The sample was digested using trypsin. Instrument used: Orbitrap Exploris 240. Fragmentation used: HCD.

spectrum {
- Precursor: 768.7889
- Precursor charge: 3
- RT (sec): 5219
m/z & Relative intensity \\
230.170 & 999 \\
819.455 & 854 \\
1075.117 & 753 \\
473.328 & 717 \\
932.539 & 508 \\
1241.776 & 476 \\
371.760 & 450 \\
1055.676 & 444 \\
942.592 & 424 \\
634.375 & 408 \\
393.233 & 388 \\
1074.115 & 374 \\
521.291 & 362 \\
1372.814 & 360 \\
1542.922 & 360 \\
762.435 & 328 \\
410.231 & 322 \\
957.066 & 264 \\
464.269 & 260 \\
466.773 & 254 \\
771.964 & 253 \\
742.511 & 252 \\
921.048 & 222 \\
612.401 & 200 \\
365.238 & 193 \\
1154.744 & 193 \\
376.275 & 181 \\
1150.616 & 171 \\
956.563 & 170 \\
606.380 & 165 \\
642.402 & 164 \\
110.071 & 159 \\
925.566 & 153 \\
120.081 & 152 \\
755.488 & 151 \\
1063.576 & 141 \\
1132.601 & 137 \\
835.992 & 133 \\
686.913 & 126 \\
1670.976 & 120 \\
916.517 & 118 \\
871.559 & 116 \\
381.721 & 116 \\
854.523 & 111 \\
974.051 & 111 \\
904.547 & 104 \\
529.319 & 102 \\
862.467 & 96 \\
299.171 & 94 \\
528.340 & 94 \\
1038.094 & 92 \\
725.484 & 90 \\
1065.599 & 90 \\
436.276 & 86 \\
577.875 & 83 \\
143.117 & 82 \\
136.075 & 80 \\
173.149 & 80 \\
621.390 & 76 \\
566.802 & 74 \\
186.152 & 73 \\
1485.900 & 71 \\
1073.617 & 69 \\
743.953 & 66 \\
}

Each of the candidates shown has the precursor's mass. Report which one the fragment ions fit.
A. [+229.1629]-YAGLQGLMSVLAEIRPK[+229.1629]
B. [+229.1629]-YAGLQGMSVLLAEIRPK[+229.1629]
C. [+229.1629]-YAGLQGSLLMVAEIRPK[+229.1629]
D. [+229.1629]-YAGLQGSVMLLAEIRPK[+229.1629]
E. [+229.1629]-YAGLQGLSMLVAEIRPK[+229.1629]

Option A, [+229.1629]-YAGLQGLMSVLAEIRPK[+229.1629].

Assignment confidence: 99%
Peak assignments:
mz,ion
136.075,immonium Y
230.170,intact tag
299.171,internal-GLQ
365.238,a1
371.760,y4++
376.275,y1
393.233,b1
464.269,b2
473.328,y2
521.291,b3
528.340,y7++
577.875,y8++
606.380,a4
612.401,y3-NH3
621.390,y9++
634.375,b4
686.913,y10++
725.484,y4-NH3
742.511,y4
762.435,b5
771.964,y12++
819.455,b6
835.992,y13++
854.523,y5-NH3
871.559,y5
904.547,a7
916.517,b15++
921.048,y15++
925.566,y6-NH3
932.539,b7
942.592,y6
956.563,y16++
957.066,y16++ 13C
1055.676,y7
1063.576,b8
1132.601,b9-H2O
1150.616,b9
1154.744,y8
1241.776,y9
1372.814,y10
1485.900,y11
1542.922,y12
1670.976,y13